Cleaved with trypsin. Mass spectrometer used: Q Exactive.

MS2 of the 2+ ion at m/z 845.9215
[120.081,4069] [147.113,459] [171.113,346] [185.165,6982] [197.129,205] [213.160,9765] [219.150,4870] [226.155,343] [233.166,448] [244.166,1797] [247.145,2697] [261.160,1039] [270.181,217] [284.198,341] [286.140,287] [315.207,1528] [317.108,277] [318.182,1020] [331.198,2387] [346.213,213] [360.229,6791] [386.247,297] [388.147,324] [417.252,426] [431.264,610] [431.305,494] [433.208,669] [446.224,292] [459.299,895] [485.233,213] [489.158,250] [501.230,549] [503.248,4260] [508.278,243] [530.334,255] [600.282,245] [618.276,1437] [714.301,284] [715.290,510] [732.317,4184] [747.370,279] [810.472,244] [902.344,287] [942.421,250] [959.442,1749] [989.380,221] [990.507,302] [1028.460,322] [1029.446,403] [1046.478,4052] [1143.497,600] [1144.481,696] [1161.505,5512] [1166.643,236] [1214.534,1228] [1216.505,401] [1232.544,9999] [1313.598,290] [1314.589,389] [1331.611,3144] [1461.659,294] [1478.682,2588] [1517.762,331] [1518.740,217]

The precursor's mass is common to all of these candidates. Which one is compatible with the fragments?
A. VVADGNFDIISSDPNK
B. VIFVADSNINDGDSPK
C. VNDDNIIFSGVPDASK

B = VIFVADSNINDGDSPK.

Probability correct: 0.99
Fragment ions: 120.081 is imm(F), 147.113 is y1, 171.113 is int VA, 185.165 is a2, 213.160 is b2, 219.150 is int FV-CO, 226.155 is y2-H2O, 233.166 is int IF-CO, 244.166 is y2, 247.145 is int FV, 261.160 is int IF, 286.140 is int VAD, 317.108 is int DSN, 318.182 is int FVA, 331.198 is y3, 360.229 is b3, 388.147 is int ADSN, 431.264 is int IFVA, 431.305 is a4, 433.208 is int FVAD, 446.224 is y4, 459.299 is b4, 485.233 is y5-H2O, 503.248 is y5, 530.334 is b5, 618.276 is y6, 714.301 is y7-H2O, 715.290 is y7-NH3, 732.317 is y7, 942.421 is y9-NH3, 959.442 is y9, 1028.460 is y10-H2O, 1029.446 is y10-NH3, 1046.478 is y10, 1143.497 is y11-H2O, 1144.481 is y11-NH3, 1161.505 is y11, 1214.534 is y12-H2O, 1232.544 is y12, 1313.598 is y13-H2O, 1314.589 is y13-NH3, 1331.611 is y13, 1461.659 is y14-NH3, 1478.682 is y14